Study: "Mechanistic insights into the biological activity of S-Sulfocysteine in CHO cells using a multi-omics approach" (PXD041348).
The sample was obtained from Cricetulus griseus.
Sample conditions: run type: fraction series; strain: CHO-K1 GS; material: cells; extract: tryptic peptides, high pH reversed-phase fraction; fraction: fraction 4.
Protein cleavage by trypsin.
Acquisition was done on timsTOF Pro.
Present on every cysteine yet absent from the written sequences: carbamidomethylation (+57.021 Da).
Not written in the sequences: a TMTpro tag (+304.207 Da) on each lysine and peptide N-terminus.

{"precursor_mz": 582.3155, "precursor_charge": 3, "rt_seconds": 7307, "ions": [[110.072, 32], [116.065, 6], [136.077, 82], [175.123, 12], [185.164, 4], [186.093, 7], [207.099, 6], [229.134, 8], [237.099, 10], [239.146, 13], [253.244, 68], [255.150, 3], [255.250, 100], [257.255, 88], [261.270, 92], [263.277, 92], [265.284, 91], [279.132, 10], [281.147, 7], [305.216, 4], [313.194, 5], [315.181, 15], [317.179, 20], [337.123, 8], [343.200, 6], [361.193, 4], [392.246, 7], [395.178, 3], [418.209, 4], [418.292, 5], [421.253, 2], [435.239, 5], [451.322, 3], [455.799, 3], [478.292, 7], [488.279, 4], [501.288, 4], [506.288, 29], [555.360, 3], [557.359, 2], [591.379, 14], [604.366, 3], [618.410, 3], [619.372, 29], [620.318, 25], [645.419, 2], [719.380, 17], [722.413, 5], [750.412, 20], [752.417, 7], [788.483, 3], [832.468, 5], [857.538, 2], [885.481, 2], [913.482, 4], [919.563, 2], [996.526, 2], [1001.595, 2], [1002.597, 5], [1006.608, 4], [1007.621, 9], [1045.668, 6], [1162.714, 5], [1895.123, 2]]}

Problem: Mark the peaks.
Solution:
mz,ion
435.239,y3
620.318,y5
719.380,y6
832.468,y7
392.246,b1
506.288,b2
619.372,b3
750.412,b4
913.482,b5
418.209,y3-NH3
488.279,b2-H2O
478.292,a2
591.379,a3
722.413,a4
885.481,a5
136.077,imm(Y)
305.216,intact tag

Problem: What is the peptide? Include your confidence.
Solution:
1. SNIMYIVGQYPR (99%)

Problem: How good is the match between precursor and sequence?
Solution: A theoretical m/z of 582.3174 puts the error at -3.2 ppm.

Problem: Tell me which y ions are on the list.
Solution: y3, y5, y6 and y7.

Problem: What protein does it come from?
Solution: Exportin-1 (H671_1g3232, A0A061II77), residues 520 to 531; it is shared, with other genes numbering 2.